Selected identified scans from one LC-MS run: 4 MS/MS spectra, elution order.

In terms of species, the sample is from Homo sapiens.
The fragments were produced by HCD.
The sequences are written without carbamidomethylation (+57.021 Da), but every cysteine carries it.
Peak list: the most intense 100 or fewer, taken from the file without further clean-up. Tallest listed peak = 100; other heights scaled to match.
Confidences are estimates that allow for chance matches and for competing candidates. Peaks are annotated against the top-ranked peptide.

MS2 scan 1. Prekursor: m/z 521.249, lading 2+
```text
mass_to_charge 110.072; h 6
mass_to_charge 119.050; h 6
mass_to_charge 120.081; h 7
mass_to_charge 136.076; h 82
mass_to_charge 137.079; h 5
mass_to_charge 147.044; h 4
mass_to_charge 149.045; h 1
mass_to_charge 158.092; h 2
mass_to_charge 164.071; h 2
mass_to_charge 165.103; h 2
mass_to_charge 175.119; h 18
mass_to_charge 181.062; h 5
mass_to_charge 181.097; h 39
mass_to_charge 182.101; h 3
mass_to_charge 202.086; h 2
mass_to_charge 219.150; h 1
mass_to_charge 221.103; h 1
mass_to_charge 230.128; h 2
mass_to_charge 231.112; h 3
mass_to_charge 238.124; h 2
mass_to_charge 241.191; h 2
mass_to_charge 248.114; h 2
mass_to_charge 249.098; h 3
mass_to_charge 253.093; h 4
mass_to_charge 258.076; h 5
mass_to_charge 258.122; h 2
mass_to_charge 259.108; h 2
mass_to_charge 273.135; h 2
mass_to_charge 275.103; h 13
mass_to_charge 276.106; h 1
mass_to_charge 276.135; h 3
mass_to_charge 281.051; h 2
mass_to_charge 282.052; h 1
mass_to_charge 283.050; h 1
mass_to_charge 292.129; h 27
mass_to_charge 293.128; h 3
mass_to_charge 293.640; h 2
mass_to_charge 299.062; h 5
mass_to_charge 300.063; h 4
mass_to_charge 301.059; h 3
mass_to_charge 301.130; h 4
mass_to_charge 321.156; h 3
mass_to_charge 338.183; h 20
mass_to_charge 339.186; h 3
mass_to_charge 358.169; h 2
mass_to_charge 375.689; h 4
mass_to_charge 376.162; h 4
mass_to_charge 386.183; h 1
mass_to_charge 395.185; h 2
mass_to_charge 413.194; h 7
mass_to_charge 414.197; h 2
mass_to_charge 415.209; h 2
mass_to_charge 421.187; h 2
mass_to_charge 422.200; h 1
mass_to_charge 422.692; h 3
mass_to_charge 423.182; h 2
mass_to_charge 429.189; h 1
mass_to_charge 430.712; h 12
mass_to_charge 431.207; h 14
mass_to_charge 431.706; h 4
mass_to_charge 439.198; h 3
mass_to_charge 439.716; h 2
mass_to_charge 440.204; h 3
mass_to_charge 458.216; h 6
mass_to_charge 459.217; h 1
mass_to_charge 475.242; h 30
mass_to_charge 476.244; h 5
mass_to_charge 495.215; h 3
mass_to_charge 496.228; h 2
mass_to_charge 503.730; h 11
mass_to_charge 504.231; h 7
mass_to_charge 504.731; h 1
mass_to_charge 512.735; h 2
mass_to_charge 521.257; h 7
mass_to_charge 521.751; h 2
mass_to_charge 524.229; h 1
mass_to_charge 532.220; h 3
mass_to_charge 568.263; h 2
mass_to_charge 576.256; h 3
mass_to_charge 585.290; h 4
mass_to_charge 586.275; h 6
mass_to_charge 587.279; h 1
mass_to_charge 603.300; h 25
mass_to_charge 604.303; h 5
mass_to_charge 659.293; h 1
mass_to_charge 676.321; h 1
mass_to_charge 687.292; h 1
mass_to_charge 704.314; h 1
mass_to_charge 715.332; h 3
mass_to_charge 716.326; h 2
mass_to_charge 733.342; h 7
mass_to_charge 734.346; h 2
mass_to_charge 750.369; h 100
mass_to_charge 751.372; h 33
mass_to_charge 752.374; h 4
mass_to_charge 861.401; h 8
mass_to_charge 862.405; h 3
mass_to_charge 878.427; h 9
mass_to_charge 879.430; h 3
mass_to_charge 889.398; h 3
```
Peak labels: y1 +R at 175.12 | y2 +Y at 338.18 | y3 +H at 475.24 | y4 +Q at 603.30 | y5 +F at 750.37 | y5 2+ at 375.69 | y6 +Q at 878.43 | y6 2+ at 439.72 | b2 +YQ at 292.13 | b3 +F at 439.20 | b5 +QH at 704.31 | y1-NH3 at 158.09 | y2-NH3 at 321.16 | y3-NH3 at 458.22 | y4-H2O at 585.29 | y4-NH3 at 586.28 | y4-NH3 2+ at 293.64 | y5-NH3 at 733.34 | y6-NH3 at 861.40 | y6-NH3 2+ at 431.21 | b2-NH3 at 275.10 | b3-H2O at 421.19 | b5-NH3 at 687.29 | a5 at 676.32 | precursor-NH3 2+ at 512.74 | HY-CO internal at 273.14 | QF internal at 276.14 | HY internal at 301.13 | FQH internal at 413.19 | QHY internal at 429.19 | FQHY internal at 576.26 | immonium H at 110.07 | immonium F at 120.08 | immonium Y at 136.08 | immonium Y isotope at 137.08 | b2-NH3 isotope at 276.11 | y2 isotope at 339.19 | FQH internal isotope at 414.20 | y6-NH3 2+ isotope at 431.71 | y3-NH3 isotope at 459.22 | y3 isotope at 476.24 | y4-NH3 isotope at 587.28 | y4 isotope at 604.30 | y5-NH3 isotope at 734.35 | y5 isotope at 751.37 | y5 2nd isotope at 752.37 | y6-NH3 isotope at 862.41 | y6 isotope at 879.43
Peptide: YQFQHYR
Confidence: confident
Other candidates: none in contention

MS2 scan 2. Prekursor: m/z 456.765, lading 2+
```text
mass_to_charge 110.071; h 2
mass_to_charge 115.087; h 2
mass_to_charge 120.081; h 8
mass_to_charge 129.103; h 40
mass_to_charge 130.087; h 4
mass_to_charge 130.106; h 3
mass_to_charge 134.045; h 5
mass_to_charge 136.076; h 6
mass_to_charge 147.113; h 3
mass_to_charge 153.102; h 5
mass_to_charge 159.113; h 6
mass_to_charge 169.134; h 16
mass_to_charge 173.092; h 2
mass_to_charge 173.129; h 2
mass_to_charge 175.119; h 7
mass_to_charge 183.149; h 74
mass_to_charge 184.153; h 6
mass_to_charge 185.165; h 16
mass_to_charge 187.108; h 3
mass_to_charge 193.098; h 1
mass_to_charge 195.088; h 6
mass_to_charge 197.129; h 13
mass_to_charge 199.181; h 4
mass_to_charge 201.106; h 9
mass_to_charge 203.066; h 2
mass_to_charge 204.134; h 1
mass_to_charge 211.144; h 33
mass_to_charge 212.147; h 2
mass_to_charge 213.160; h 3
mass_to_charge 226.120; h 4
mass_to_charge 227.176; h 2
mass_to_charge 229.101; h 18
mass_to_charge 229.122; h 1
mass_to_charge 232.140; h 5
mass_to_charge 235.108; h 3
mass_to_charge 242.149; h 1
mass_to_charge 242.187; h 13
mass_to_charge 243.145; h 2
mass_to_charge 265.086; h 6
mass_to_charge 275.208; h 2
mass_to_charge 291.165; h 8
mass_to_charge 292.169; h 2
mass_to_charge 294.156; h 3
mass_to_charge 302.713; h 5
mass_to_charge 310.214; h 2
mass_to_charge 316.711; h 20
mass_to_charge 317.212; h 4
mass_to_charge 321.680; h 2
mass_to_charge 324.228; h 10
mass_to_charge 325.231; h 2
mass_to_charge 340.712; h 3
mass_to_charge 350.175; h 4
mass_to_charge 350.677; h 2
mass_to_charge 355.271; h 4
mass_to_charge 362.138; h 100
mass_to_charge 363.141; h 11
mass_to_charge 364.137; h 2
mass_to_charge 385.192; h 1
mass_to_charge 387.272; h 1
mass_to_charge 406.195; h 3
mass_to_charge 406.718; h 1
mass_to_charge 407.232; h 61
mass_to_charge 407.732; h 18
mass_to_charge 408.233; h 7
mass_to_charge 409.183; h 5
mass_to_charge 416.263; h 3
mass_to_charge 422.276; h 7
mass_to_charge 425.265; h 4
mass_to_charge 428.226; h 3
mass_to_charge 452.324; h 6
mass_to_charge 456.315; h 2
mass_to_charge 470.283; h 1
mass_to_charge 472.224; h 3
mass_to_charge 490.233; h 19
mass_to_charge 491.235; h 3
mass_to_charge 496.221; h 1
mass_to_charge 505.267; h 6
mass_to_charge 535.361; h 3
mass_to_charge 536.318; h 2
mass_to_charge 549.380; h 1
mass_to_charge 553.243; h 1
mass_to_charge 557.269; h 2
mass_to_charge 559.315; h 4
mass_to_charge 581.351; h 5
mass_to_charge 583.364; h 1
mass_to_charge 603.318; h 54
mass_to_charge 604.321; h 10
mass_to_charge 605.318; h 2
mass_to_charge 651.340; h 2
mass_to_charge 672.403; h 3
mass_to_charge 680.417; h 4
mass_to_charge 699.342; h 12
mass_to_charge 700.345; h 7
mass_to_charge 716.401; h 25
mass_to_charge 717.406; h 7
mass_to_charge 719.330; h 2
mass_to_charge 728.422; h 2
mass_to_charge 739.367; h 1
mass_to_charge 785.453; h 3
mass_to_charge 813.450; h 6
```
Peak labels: y1 +D at 134.05 | y2 +M at 265.09 | y3 +P at 362.14 | y4 +K at 490.23 | y5 +L at 603.32 | y6 +I at 716.40 | y7 +P at 813.45 | y7 2+ at 407.23 | b2 +VP at 197.13 | b3 +I at 310.21 | y4-H2O at 472.22 | a2 at 169.13 | PI-CO internal at 183.15 | IL-CO internal at 199.18 | PM-CO internal at 201.11 | PI internal at 211.14 | IL internal at 227.18 | PM internal at 229.10 | LK internal at 242.19 | PIL internal at 324.23 | ILK internal at 355.27 | PILK internal at 452.32 | LKPM internal at 470.28 | PILKP internal at 549.38 | PILKPM internal at 680.42 | PI-CO internal isotope at 184.15 | PI internal isotope at 212.15 | PIL internal isotope at 325.23 | y3 isotope at 363.14 | y7 2+ isotope at 407.73 | y7 2+ 2nd isotope at 408.23 | y4 isotope at 491.24 | y5 isotope at 604.32 | y6 isotope at 717.41
Peptide: VPILKPMD
Confidence: confident
Other candidates: none in contention

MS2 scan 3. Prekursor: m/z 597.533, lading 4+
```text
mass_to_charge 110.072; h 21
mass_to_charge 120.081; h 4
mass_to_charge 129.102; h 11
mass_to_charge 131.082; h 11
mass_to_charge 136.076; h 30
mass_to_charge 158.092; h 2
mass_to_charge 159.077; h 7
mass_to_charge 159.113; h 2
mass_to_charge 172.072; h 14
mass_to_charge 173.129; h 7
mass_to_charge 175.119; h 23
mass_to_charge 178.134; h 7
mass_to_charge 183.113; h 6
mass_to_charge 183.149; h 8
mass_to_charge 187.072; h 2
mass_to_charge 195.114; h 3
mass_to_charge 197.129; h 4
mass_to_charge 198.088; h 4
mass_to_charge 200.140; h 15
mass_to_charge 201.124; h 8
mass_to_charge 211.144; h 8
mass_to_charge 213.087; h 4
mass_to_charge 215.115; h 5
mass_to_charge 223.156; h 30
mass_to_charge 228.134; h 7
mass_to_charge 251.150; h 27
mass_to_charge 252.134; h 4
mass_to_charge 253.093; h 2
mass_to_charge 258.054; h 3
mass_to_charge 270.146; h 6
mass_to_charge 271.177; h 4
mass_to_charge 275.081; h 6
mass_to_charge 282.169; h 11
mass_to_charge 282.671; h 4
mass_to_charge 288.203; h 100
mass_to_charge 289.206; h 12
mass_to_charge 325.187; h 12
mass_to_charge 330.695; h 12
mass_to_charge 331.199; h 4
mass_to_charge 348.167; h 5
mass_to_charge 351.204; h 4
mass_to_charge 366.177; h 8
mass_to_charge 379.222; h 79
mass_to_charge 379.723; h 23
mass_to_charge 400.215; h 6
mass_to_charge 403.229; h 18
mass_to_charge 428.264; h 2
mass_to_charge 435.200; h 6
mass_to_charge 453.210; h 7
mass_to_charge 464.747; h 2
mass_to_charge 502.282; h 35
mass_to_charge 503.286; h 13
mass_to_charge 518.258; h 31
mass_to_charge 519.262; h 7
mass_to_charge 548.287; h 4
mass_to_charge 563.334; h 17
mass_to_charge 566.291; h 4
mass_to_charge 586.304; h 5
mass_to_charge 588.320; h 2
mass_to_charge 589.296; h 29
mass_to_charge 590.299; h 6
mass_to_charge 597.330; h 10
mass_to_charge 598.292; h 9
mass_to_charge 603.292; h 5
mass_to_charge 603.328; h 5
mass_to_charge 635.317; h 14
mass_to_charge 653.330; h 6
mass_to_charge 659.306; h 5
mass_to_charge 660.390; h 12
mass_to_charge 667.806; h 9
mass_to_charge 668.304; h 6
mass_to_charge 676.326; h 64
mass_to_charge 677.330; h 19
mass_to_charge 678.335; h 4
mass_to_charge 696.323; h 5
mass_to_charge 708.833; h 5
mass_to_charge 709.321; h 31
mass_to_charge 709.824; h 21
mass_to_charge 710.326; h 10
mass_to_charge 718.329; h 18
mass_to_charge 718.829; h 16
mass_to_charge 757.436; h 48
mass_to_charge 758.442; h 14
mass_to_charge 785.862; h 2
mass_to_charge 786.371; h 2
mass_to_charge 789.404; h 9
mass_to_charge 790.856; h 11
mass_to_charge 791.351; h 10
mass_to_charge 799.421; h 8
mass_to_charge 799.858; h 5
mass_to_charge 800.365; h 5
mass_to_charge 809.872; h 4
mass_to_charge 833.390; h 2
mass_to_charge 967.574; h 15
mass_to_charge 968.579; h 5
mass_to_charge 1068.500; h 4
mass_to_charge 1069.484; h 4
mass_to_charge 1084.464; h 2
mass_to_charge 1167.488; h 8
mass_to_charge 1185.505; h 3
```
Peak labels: y1 +R at 175.12 | y2 +L at 288.20 | y3 +D at 403.23 | y4 +D at 518.26 | y5 +A at 589.30 | y6 +S at 676.33 | y7 +L at 789.40 | b2 +HI at 251.15 | b3 +N[Deamidated] at 366.18 | b4 +S at 453.21 | b5 +I at 566.29 | b6 +S at 653.33 | b10 at 1068.50 | b11 2+ +H at 603.29 | b12 2+ +E at 667.81 | b13 2+ +T at 718.33 | b14 2+ +Y at 799.86 | y1-NH3 at 158.09 | y2-NH3 at 271.18 | y6-NH3 at 659.31 | y12-H2O 2+ at 708.83 | b3-H2O at 348.17 | b4-H2O at 435.20 | b5-H2O at 548.29 | b6-H2O at 635.32 | b13-H2O 2+ at 709.32 | b14-H2O 2+ at 790.86 | a2 at 223.16 | SA-CO internal at 131.08 | SA internal at 159.08 | SI-CO internal at 173.13 | SI-H2O internal at 183.11 | AD internal at 187.07 | SI internal at 201.12 | DH internal at 253.09 | immonium H at 110.07 | immonium Y at 136.08 | y2 isotope at 289.21 | y4 isotope at 519.26 | y5 isotope at 590.30 | b12 2+ isotope at 668.30 | y6 isotope at 677.33 | y6 2nd isotope at 678.34 | b13-H2O 2+ isotope at 709.82 | b13-H2O 2+ 2nd isotope at 710.33 | b13 2+ isotope at 718.83 | b14-H2O 2+ isotope at 791.35 | b14 2+ isotope at 800.37
Peptide: HIN[Deamidated]SISVNSDHETYLSADDLR
Confidence: confident
Other candidates: none in contention

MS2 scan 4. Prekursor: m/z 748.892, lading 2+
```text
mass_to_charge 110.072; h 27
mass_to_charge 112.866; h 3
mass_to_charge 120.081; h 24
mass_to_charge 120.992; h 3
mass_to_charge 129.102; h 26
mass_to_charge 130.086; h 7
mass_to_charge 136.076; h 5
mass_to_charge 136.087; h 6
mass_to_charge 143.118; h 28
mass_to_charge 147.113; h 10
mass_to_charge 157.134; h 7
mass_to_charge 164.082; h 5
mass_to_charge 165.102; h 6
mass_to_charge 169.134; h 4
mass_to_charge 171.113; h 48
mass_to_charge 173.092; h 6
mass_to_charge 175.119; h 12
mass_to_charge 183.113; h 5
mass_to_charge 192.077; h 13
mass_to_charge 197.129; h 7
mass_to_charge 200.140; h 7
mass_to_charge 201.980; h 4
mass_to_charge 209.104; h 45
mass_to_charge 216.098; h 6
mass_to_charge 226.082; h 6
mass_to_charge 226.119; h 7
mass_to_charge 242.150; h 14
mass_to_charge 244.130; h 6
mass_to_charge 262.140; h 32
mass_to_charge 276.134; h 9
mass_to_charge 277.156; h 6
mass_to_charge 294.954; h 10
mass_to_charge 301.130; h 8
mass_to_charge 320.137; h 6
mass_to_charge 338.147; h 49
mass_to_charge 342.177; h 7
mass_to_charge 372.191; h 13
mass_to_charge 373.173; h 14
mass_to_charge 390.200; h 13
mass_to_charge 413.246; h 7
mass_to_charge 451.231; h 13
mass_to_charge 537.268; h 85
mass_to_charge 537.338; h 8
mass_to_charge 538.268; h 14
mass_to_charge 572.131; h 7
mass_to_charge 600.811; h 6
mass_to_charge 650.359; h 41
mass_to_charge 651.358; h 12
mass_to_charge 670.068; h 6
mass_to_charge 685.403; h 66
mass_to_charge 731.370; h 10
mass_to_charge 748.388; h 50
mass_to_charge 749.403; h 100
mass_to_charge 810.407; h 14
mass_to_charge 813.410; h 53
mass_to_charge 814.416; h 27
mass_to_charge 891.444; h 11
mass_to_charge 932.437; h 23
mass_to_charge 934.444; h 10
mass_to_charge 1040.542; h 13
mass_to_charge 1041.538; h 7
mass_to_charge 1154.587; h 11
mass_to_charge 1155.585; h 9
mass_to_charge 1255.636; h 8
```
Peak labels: y1 +K at 147.11 | y2 +D at 262.14 | y3 +Q at 390.20 | y4 +F at 537.27 | y6 +YI at 813.41 | y8 +NL at 1040.54 | y9 +N at 1154.59 | y10 +T at 1255.64 | b2 +VA at 171.11 | b3 +A at 242.15 | y1-H2O at 129.10 | y1-NH3 at 130.09 | y2-H2O at 244.13 | y3-H2O at 372.19 | y3-NH3 at 373.17 | a2 at 143.12 | AT internal at 173.09 | TN internal at 216.10 | FQ internal at 276.13 | LY internal at 277.16 | NNL internal at 342.18 | immonium F at 120.08 | immonium Y at 136.08 | y4 isotope at 538.27 | y6 isotope at 814.42 | y8 isotope at 1041.54 | y9 isotope at 1155.59
Peptide: VAATNNLYIFQDK
Confidence: confident
Other candidates: none in contention